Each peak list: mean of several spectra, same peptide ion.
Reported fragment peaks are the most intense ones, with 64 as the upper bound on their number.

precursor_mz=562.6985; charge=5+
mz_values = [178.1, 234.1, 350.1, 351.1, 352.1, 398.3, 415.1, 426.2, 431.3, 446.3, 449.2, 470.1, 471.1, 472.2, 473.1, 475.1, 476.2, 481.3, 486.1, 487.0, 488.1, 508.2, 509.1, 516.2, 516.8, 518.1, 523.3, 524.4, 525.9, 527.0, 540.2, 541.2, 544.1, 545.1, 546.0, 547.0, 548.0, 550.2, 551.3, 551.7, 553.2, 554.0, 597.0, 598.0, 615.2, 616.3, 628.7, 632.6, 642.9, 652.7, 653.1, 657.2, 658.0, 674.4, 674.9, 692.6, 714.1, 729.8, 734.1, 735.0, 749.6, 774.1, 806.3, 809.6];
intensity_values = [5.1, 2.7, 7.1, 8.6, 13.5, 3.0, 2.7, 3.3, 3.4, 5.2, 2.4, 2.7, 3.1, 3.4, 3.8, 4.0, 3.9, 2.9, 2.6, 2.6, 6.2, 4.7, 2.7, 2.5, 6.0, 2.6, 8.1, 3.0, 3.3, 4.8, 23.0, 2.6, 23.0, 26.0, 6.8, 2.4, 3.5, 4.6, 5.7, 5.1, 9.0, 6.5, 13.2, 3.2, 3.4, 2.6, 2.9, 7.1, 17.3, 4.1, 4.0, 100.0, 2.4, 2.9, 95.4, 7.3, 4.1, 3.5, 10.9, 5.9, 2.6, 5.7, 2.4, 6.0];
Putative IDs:
- GGAGGSHVYTKALLAYAFALAGNQDTKK, 99%
Modified residues: none; Elemental formula: C126H197N35O38; Theoretical neutral mass: 2808.4559 Da; Intensity explained: 30%; Bonds covered: 4 of 27; Source protein: Alpha-2-macroglobulin (A2m, P06238)
Peak assignments: 523.3 is y10^2 | 540.2 is b17^3 | 544.1 is b12^2 | 597.0 is y11^2 | 657.2 is b14^2

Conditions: The material is from Rattus norvegicus. Which fragmentation method? CID. Fragments were measured at unit resolution, so match them within 0.5 m/z.